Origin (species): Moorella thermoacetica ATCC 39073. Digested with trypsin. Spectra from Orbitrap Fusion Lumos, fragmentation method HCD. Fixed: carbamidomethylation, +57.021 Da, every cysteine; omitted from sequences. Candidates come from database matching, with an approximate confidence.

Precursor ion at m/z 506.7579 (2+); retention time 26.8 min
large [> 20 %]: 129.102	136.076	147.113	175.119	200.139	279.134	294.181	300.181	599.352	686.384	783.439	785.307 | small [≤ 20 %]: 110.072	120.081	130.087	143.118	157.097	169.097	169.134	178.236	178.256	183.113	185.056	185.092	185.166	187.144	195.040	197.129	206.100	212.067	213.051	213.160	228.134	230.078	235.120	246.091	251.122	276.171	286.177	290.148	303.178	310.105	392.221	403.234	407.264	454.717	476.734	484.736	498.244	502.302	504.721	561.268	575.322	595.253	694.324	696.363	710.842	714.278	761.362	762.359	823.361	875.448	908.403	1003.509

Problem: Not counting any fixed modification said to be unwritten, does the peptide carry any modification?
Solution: The answer is no.

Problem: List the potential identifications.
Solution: DNPSPVLDR
How sure: 99%
Other candidates: none found

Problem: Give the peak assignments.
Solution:
  175.119 y1
  212.067 b2-H2O
  213.051 b2-NH3
  230.078 b2
  290.148 y2
  300.181 y5++
  310.105 b3-NH3
  392.221 y7++
  403.234 y3
  498.244 precursor-NH3++
  502.302 y4
  599.352 y5
  686.384 y6
  783.439 y7